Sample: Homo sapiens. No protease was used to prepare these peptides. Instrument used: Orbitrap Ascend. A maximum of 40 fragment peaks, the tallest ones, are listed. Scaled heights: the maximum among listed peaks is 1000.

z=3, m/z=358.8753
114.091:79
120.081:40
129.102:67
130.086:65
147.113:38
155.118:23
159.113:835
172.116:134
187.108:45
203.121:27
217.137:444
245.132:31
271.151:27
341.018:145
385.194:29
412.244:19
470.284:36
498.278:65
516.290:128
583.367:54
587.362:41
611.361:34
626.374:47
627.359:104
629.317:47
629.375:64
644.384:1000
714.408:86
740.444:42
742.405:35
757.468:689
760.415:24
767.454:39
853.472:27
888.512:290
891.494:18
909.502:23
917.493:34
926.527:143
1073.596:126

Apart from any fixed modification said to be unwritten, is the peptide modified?
None.

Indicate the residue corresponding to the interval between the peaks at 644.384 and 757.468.
A residue mass of 113.084, that of leucine or isoleucine (L/I), matches the observed gap of 113.084.

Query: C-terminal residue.
K = lysine.

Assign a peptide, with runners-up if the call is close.
SVMLGGRNIK, secure

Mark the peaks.
y1 = 147.113, y5 = 587.362, y6 = 644.384, y7 = 757.468, y8 = 888.512, b2 = 187.108, y1-H2O = 129.102, y1-NH3 = 130.086, y6-NH3 = 627.359, y7-NH3 = 740.444, a2 = 159.113, int ML-CO = 217.137, int ML = 245.132, int RN = 271.151, int GGRN = 385.194